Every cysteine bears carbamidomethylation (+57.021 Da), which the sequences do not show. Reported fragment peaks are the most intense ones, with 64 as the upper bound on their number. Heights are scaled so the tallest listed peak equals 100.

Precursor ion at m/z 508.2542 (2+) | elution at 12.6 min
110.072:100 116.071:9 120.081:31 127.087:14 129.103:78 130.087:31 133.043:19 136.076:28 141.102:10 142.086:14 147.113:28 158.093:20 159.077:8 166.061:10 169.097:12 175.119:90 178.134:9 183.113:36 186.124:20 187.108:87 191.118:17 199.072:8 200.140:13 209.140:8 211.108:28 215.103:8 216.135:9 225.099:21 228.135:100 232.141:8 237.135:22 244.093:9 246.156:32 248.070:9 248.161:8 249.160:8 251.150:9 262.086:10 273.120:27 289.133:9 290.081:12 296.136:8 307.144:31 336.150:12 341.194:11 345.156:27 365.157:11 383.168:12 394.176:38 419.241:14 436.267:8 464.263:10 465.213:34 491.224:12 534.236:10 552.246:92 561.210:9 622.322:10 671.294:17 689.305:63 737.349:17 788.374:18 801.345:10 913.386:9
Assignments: 147.11 [y1 +K] | 307.14 [y2 +C] | 394.18 [y3 +S] | 465.21 [y4 +A] | 552.25 [y5 +S] | 689.31 [y6 +H] | 345.16 [y6 2+] | 788.37 [y7 +V] | 228.14 [b2 +LN] | 464.26 [b4 +VH] | 129.10 [y1-H2O] | 130.09 [y1-NH3] | 289.13 [y2-H2O] | 534.24 [y5-H2O] | 671.29 [y6-H2O] | 336.15 [y6-H2O 2+] | 211.11 [b2-NH3] | 200.14 [a2] | 436.27 [a4] | 159.08 [SA internal] | 209.14 [VH-CO internal] | 225.10 [HS internal] | 237.14 [VH internal] | 248.07 [SC internal] | 296.14 [HSA internal] | 383.17 [HSAS internal] | 110.07 [imm H] | 133.04 [imm C(cam)]
Peptide call: LNVHSASCK, probability 99%
Modified residues: only the fixed ones | Monoisotopic mass: 1014.4917 Da | Error: +2.1 ppm | Intensity explained: 57% | Cleavages seen: 7 of 8 | Organism: Mus musculus | Precursor neutral mass: 1014.494 Da | Order not shown by the fragments: L1-N2

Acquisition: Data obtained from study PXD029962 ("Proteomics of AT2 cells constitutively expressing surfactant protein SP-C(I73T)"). organism=Mus musculus. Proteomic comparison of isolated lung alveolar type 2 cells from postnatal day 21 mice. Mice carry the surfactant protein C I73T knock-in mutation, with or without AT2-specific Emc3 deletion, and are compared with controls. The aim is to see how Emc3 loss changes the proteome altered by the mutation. The digestion used trypsin. The mass spectrometer used was Q Exactive HF, with HCD as the fragmentation method.